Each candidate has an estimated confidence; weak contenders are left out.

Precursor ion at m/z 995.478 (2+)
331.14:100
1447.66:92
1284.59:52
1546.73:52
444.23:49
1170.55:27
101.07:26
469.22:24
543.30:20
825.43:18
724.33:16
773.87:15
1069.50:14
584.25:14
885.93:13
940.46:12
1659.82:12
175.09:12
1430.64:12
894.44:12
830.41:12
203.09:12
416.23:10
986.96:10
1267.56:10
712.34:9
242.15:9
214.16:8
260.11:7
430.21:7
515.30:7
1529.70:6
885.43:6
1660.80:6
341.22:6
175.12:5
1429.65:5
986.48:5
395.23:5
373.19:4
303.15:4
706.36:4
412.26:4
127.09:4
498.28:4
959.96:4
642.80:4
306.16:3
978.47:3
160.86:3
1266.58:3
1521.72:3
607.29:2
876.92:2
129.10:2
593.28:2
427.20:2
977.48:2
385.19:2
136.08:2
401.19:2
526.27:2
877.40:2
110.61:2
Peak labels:
175.12 y1
306.16 y2
469.22 y3
584.25 y4
712.34 y5
825.43 y6
940.46 y7
1069.50 y8
1170.55 y9
1284.59 y10
642.80 y10^2
1447.66 y11
724.33 y11^2
1546.73 y12
773.87 y12^2
1659.82 y13
830.41 y13^2
894.44 y14^2
959.96 y15^2
203.09 b2
331.14 b3
444.23 b4
543.30 b5
706.36 b6
1521.72 b13
1266.58 y10-18
1267.56 y10-17
1429.65 y11-18
1430.64 y11-17
1529.70 y12-17
885.43 y14-18^2
885.93 y14-17^2
427.20 b4-17
526.27 b5-17
175.09 a2
303.15 a3
416.23 a4
515.30 a5
986.96 parent-17^2
214.16 int. QI-28
242.15 int. QI
260.11 int. MQ
341.22 int. QIV
373.19 int. MQI
101.07 imm. Q
136.08 imm. Y
Leading candidate: AMQIVYNTEDLKDYMR
Estimated probability: 99%
Other possibilities: nothing close
Modifications: none; Elemental formula: C86H136N22O28S2; Calculated monoisotopic mass: 1988.9336 Da; Taxon: Methanococcus maripaludis; Precursor neutral mass: 1988.941 Da; Order taken from the database: none

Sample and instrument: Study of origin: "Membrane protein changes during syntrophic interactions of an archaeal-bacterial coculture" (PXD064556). Species in the dataset: Nitratidesulfovibrio vulgaris str. Hildenborough and Methanococcus maripaludis S2. Conditions of this sample: treatment: monoculture; material: whole cells; medium: CCMA medium, anaerobic, 37 °C; time: stationary phase. Enzyme used for proteolysis: trypsin. Acquired on Orbitrap Exploris 480 with HCD.